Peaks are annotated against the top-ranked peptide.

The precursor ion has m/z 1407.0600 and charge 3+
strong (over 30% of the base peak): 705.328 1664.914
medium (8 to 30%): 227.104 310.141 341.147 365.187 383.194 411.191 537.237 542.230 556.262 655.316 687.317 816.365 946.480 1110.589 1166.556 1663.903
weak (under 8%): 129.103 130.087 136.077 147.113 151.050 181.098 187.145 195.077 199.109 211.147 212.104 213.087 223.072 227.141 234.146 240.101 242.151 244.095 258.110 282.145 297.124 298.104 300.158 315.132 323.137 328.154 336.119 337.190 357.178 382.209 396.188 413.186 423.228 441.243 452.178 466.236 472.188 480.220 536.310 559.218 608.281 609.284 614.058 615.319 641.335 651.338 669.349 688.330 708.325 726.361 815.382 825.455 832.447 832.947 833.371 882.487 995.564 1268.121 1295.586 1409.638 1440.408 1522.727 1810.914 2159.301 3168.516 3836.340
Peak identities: 147.11 (y1), 234.15 (y2), 365.19 (y3), 480.22 (y4), 537.24 (y5), 608.28 (y6), 705.33 (y7), 946.48 (y9), 1166.56 (y11), 1295.59 (y12), 1409.64 (y13), 1522.73 (y14), 129.10 (y1-H2O), 130.09 (y1-NH3), 687.32 (y7-H2O), 815.38 (y8-H2O), 816.37 (y8-NH3), 1268.12 (y24-NH3^2+), 825.46 (b14-H2O^2+), 244.10 (int AGD), 282.15 (int EGL-H2O), 300.16 (int EGL), 315.13 (int QEG), 341.15 (int PAGD), 357.18 (int LNE), 472.19 (int PAGDM), 559.22 (int PAGDMS), 136.08 (imm(Y))
Top hit: VIDWLVSNQSVRNRQEGLMIASSLLNEGYLQPAGDMSK [90%]
Modified residues: none
Matched intensity: 45%
Protein: Pleckstrin (PLEK, P08567)
Organism: Homo sapiens

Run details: The sample originates from Homo sapiens. Fragmentation | HCD.